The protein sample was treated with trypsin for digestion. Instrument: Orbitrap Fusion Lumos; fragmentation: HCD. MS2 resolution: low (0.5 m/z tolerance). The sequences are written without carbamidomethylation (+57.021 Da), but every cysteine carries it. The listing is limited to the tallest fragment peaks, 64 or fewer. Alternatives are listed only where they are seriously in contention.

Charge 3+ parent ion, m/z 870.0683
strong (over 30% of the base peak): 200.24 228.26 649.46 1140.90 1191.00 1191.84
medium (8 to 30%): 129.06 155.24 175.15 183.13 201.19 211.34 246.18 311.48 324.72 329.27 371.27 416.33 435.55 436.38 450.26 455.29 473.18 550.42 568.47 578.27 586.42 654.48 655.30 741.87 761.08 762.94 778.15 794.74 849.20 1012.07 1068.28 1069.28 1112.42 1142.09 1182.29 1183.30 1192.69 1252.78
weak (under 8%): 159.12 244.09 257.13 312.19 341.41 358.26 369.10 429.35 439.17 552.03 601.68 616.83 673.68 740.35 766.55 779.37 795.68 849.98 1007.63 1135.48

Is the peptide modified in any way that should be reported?
No.

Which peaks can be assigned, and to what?
- 175.15: y1
- 200.24: a2
- 228.26: b2
- 244.09: y2-H2O
- 312.19: b3-NH3
- 329.27: b3
- 358.26: a4
- 369.10: b4-NH3
- 450.26: y4
- 455.29: b5-H2O
- 473.18: b5
- 568.47: b6-H2O or y11^2+
- 578.27: y5
- 586.42: b6
- 649.46: y6
- 654.48: y13^2+
- 741.87: y23^3+
- 761.08: y24^3+
- 794.74: y25^3+
- 1012.07: y21^2+
- 1135.48: y11
- 1140.90: y24^2+
- 1182.29: y25-H2O^2+
- 1191.00: y25^2+

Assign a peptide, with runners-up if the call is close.
#1 NLTGSLGGGEDKGDGDKSAAEAQGMSR	0.99

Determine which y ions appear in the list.
y1, y4, y5, y6, y11, y13, y21, y23, y24 and y25.

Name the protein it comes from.
Complexin-3 (Cplx3, Q8R1B5), residues 15 to 41.

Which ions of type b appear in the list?
b2, b3, b5 and b6.

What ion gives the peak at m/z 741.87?
The identity of the m/z 741.87 peak is y23^3+: the last 23 residues (SLGGGEDKGDGDKSAAEAQGMSR), charge 3+.